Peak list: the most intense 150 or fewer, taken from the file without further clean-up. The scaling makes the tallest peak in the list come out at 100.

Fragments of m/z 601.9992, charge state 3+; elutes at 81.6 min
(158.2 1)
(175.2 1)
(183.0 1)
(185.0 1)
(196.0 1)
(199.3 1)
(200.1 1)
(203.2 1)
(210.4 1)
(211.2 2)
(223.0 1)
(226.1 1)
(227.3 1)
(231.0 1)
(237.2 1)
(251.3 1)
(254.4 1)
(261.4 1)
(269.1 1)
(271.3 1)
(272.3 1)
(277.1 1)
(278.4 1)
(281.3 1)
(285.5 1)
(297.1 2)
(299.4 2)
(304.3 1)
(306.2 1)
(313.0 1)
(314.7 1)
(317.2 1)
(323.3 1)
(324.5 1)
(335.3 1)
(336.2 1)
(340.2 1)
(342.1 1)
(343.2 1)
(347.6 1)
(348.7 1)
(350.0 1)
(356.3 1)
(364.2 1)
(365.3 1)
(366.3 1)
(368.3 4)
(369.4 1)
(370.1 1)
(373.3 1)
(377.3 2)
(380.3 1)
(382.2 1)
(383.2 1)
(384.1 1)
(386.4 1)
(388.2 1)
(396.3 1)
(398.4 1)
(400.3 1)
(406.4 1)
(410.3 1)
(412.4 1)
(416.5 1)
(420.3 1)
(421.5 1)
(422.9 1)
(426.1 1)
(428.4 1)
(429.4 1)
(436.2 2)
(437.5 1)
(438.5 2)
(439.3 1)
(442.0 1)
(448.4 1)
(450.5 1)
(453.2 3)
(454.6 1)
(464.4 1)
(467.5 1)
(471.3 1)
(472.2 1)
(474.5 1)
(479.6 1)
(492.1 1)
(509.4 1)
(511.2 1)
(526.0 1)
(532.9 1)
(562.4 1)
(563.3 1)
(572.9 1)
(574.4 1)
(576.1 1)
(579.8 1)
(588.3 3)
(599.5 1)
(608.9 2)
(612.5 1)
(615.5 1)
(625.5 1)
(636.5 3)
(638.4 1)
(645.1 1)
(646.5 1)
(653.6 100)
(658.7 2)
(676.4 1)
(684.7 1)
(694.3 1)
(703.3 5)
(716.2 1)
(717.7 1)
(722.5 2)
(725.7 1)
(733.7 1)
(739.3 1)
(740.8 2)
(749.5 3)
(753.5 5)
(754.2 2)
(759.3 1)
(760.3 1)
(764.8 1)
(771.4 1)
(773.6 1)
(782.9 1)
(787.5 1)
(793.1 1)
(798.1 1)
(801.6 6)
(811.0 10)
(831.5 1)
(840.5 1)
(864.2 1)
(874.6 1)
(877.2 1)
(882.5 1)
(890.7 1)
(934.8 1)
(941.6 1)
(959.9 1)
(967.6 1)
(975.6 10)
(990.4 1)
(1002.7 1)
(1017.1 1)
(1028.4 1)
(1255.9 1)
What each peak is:
653.6 y11++
703.3 y12++
753.5 y13++
801.6 y14-H2O++
Candidates, best first:
#1 AINTVLQPPANRPQER, probability 70%
#2 other, probability 30%
Measured neutral mass: 1802.976 Da

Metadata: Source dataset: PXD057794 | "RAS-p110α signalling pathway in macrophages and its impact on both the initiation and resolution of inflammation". The material is from Mus musculus. The sample: material: culture supernatant (secretome). Digestion: trypsin. Acquisition instrument: Q Exactive. Low-resolution MS/MS; allow 0.5 m/z on fragment masses.